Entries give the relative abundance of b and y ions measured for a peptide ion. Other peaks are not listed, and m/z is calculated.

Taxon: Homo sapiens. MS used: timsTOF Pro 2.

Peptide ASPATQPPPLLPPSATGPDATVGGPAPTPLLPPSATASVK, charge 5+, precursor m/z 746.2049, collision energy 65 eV
246.181, 65 "y2"
256.129, 42 "b3"
327.166, 29 "b4"
333.213, 38 "y3"
380.714, 52 "y8++"
404.250, 28 "y4"
428.214, 22 "b5"
429.240, 57 "y9++"
505.298, 33 "y5"
556.273, 46 "b6"
576.335, 36 "y6"
653.325, 24 "b7"
663.367, 53 "y7"
750.378, 31 "b8"
760.420, 63 "y8"
773.946, 35 "y16++"
802.456, 46 "y17++"
857.473, 100 "y9"
960.515, 29 "b10"
970.557, 55 "y10"
1073.599, 16 "b11"
1083.641, 11 "y11"
1170.652, 34 "b12"
1180.694, 29 "y12"
1281.741, 7 "y13"
1378.794, 30 "y14"

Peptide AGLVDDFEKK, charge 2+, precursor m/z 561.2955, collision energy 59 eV
242.150, 30 "b3"
275.208, 23 "y2"
341.218, 19 "b4"
404.250, 28 "y3"
551.319, 55 "y4"
666.346, 20 "y5"
718.341, 11 "b7"
781.373, 53 "y6"
880.441, 100 "y7"
993.525, 26 "y8"
1050.547, 20 "y9"

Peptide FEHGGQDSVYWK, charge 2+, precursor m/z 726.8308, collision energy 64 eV
277.118, 27 "b2"
333.192, 75 "y2"
414.177, 100 "b3"
471.199, 36 "b4"
496.255, 71 "y3"
528.220, 47 "b5"
595.324, 75 "y4"
656.279, 84 "b6"
682.356, 36 "y5"
771.306, 68 "b7"
797.383, 41 "y6"
858.338, 91 "b8"
925.441, 33 "y7"
957.406, 93 "b9"
982.463, 28 "y8"
1039.484, 85 "y9"
1120.469, 64 "b10"
1176.543, 29 "y10"
1305.586, 30 "y11"
1306.549, 27 "b11"

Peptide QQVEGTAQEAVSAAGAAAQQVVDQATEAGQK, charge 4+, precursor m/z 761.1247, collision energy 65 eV
257.124, 57 "b2"
356.193, 68 "b3"
403.230, 61 "y4"
633.320, 81 "y6"
714.342, 51 "b7"
842.400, 45 "b8"
947.443, 96 "y9"
971.443, 49 "b9"
1046.511, 13 "y10"
1273.638, 17 "y12"
1401.697, 100 "y13"
1472.734, 83 "y14"
1671.830, 13 "y17"

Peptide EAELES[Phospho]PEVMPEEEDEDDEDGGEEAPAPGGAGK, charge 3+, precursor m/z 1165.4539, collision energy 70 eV
275.171, 17 "y3"
330.130, 28 "b3"
332.193, 23 "y4"
363.201, 13 "y9++"
389.214, 30 "y5"
443.214, 23 "b4"
486.267, 80 "y6"
557.304, 37 "y7"
572.256, 30 "b5"
654.357, 100 "y8"
671.299, 18 "y15++"
725.394, 48 "y9"
739.255, 18 "b6"
836.307, 24 "b7"
854.437, 24 "y10"
908.361, 4 "y19++"
965.350, 16 "b8"
983.479, 14 "y11"
1037.404, 37 "y21++"
1040.501, 7 "y12"
1064.418, 7 "b9"
1097.522, 12 "y13"
1150.452, 18 "y23++"
1195.459, 28 "b10"
1212.549, 13 "y14"
1215.972, 10 "y24++"
1341.592, 9 "y15"
1421.554, 15 "b12"
1456.619, 18 "y16"
1550.597, 3 "b13"
1571.646, 14 "y17"
1679.639, 7 "b14"
1700.688, 3 "y18"
1794.666, 6 "b15"

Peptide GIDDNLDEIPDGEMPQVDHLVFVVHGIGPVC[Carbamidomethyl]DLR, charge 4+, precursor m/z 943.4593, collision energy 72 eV
286.140, 32 "b3"
288.203, 61 "y2"
380.195, 49 "y6++"
401.167, 38 "b4"
408.705, 57 "y7++"
465.247, 35 "y8++"
515.210, 42 "b5"
562.287, 61 "y10++"
628.294, 40 "b6"
662.329, 6 "y5"
743.321, 27 "b7"
759.382, 6 "y6"
784.424, 38 "y14++"
816.403, 6 "y7"
872.363, 15 "b8"
909.496, 40 "y16++"
929.487, 30 "y8"
986.509, 100 "y9"
1016.543, 46 "y18++"
1082.500, 32 "b10"
1102.494, 18 "b20++"
1123.568, 38 "y10"
1129.099, 38 "y20++"
1194.619, 70 "y21++"
1222.636, 34 "y11"
1287.651, 60 "y23++"
1345.165, 18 "y24++"
1383.591, 37 "b13"
1393.691, 32 "y25++"
1514.631, 15 "b14"
1567.841, 29 "y14"
1817.984, 14 "y16"

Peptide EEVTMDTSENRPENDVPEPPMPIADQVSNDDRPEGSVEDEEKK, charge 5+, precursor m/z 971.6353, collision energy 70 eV
259.092, 80 "b2"
275.208, 34 "y2"
358.161, 22 "b3"
404.250, 44 "y3"
459.209, 39 "b4"
510.746, 44 "y9++"
533.293, 19 "y4"
623.794, 53 "y11++"
648.320, 79 "y5"
695.301, 6 "b12++"
701.844, 45 "y12++"
705.276, 20 "b6"
759.358, 36 "y13++"
777.362, 47 "y6"
806.324, 9 "b7"
873.892, 29 "y15++"
874.357, 28 "b15++"
876.431, 31 "y7"
893.356, 35 "b8"
917.409, 40 "y16++"
923.892, 49 "b16++"
963.463, 36 "y8"
966.943, 56 "y17++"
972.418, 44 "b17++"
1022.398, 37 "b9"
1030.972, 37 "y18++"
1036.939, 63 "b18++"
1088.485, 49 "y19++"
1124.004, 46 "y20++"
1149.527, 34 "y10"
1180.546, 35 "y21++"
1199.512, 33 "b21++"
1229.072, 100 "y22++"
1246.580, 29 "y11"
1292.542, 19 "b11"
1294.593, 34 "y23++"
1343.119, 31 "y24++"
1389.595, 26 "b12"
1391.645, 46 "y25++"
1461.642, 33 "b26++"
1504.693, 32 "y27++"
1517.708, 31 "y13"
1518.638, 16 "b13"
1632.735, 14 "y14"
1747.708, 8 "b15"
1846.776, 16 "b16"

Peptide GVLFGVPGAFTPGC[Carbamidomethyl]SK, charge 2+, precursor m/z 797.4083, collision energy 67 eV
234.145, 37 "y2"
270.181, 32 "b3"
394.175, 37 "y3"
417.250, 22 "b4"
451.197, 65 "y4"
474.271, 27 "b5"
548.250, 89 "y5"
573.340, 34 "b6"
649.297, 27 "y6"
796.366, 15 "y7"
798.451, 12 "b9"
867.403, 25 "y8"
924.424, 81 "y9"
1021.477, 100 "y10"
1120.546, 25 "y11"
1177.567, 29 "y12"
1324.635, 26 "y13"
1360.672, 11 "b14"

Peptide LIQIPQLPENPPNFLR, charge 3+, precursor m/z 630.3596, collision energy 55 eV
227.175, 86 "b2"
288.203, 29 "y2"
323.687, 100 "y5++"
355.234, 70 "b3"
372.214, 72 "y6++"
542.283, 44 "y9++"
549.314, 12 "y4"
565.371, 44 "b5"
646.367, 32 "y5"
693.429, 41 "b6"
743.420, 74 "y6"
806.513, 47 "b7"
857.463, 48 "y7"
986.505, 23 "y8"
1083.558, 93 "y9"
1196.642, 52 "y10"

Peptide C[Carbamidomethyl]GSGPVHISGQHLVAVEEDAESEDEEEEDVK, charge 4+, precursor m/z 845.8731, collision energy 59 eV
218.059, 17 "b2"
246.181, 45 "y2"
305.091, 15 "b3"
348.150, 24 "b7++"
361.208, 27 "y3"
362.113, 39 "b4"
476.719, 31 "b10++"
490.251, 46 "y4"
540.748, 19 "b11++"
558.234, 16 "b6"
604.744, 21 "y10++"
609.278, 100 "b12++"
619.293, 37 "y5"
665.820, 50 "b13++"
695.293, 67 "b7"
715.354, 49 "b14++"
748.336, 39 "y6"
750.872, 41 "b15++"
800.407, 26 "b16++"
808.377, 17 "b8"
864.928, 32 "b17++"
877.379, 44 "y7"
895.409, 18 "b9"
929.449, 22 "b18++"
952.431, 23 "b10"
976.392, 8 "y17++"
986.963, 33 "b19++"
992.405, 45 "y8"
1022.481, 21 "b20++"
1080.489, 30 "b11"
1082.469, 7 "y19++"
1087.003, 28 "b21++"
1121.448, 9 "y9"
1130.519, 14 "b22++"
1195.040, 26 "b23++"
1208.480, 30 "y10"
1217.548, 13 "b12"
1252.553, 11 "b24++"
1330.632, 15 "b13"
1337.523, 30 "y11"
1381.596, 8 "b26++"
1408.560, 17 "y12"
1429.700, 3 "b14"
1500.738, 7 "b15"
1523.587, 11 "y13"
1599.806, 10 "b16"

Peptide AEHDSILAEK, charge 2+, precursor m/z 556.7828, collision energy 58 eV
201.087, 12 "b2"
276.155, 28 "y2"
338.146, 49 "b3"
347.193, 42 "y3"
453.173, 100 "b4"
460.277, 39 "y4"
540.205, 44 "b5"
573.361, 8 "y5"
653.289, 52 "b6"
660.393, 9 "y6"
766.373, 14 "b7"
775.420, 28 "y7"
837.410, 5 "b8"
912.479, 7 "y8"
1041.521, 6 "y9"